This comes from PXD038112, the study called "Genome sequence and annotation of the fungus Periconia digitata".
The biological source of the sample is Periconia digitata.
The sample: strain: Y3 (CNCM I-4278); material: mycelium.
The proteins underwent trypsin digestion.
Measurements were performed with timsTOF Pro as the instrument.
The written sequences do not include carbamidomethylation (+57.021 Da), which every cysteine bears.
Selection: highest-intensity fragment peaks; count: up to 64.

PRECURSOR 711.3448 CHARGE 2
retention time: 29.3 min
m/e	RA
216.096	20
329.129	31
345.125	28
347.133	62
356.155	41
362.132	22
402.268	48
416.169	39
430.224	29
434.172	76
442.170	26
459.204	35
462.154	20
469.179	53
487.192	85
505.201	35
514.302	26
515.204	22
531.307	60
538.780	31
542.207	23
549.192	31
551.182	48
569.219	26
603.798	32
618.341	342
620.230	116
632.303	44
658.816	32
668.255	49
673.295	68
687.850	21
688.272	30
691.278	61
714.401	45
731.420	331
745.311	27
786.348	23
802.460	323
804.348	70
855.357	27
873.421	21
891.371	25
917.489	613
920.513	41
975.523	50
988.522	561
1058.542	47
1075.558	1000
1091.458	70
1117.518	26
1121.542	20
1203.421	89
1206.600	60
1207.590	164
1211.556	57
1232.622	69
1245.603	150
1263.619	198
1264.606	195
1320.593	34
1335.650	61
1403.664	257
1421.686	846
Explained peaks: 402.268 [y4], 531.307 [y5], 618.341 [y6], 731.420 [y7], 802.460 [y8], 917.489 [y9], 988.522 [y10], 1075.558 [y11], 1206.600 [y12], 603.798 [y12++], 1263.619 [y13], 632.303 [y13++], 216.096 [b3], 347.133 [b4], 434.172 [b5], 505.201 [b6], 620.230 [b7], 691.278 [b8], 804.348 [b9], 891.371 [b10], 1091.458 [b12], 714.401 [y7-NH3], 1058.542 [y11-NH3], 1245.603 [y13-H2O], 658.816 [y14-H2O++], 329.129 [b4-H2O], 487.192 [b6-H2O], 786.348 [b9-H2O], 1421.686 [p]
Candidate: SAGMSADALSEALAK
P(correct): 0.99
Could also be: none
PTMs: none; Elemental formula: C58H100N16O23S; Calculated mass: 1420.6868 Da; Matched intensity: 75%; Bonds covered: 11 of 14; From protein: Mitochondrial integral membrane protein (PDIGIT_LOCUS1789, A0A9W4U5G9); Taxon: Periconia digitata; Observed mass: 1420.675 Da; Residues whose order the peaks leave open: S1-A2, L13-K15